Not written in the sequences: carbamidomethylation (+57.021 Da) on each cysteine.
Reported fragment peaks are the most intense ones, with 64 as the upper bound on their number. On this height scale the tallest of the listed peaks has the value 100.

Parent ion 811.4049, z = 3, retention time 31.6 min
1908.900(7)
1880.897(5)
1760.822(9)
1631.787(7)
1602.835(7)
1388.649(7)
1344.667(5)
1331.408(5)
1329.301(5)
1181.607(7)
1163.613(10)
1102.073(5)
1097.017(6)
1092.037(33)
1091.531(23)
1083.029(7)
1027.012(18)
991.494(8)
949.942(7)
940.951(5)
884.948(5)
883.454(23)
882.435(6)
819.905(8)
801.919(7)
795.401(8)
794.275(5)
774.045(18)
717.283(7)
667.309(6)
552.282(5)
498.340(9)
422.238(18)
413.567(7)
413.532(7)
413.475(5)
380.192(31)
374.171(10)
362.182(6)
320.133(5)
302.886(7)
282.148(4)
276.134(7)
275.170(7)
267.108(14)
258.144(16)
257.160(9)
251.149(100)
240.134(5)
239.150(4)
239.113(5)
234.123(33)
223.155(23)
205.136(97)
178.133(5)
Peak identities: {"a2": 223.155, "internal HE-CO": 239.113, "b2": 251.149, "y2-H2O": 257.160, "y2-NH3": 258.144, "internal HE": 267.108, "y2": 275.170, "internal FQ": 276.134, "b3-H2O": 362.182, "internal PFE": 374.171, "b3": 380.192, "y3": 422.238, "b5": 552.282, "b6": 667.309, "y6": 795.401, "y13²⁺": 801.919, "y7": 882.435, "y14²⁺": 883.454, "y16²⁺": 991.494, "y17²⁺": 1027.012, "y18-NH3²⁺": 1083.029, "y18²⁺": 1091.531, "y18²⁺ isotope": 1092.037, "y10": 1163.613, "y13": 1602.835}
Potential peptides: {"LHEATDYPWRPALSPFEFQK": "99%"}
Modifications: none; Backbone bonds with an ion: 11 of 19; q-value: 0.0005; Taxon: Mus musculus; Measured neutral mass: 2431.193 Da; Residues whose order the peaks leave open: L1-H2, P8-R10, P11-L13, P15-E17, Q19-K20

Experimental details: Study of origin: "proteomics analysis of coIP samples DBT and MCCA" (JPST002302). Taxonomy: Mus musculus. Recorded for this sample: treatment: IgG control pull-down. Proteolytic enzyme: trypsin. Acquired on Q Exactive with HCD.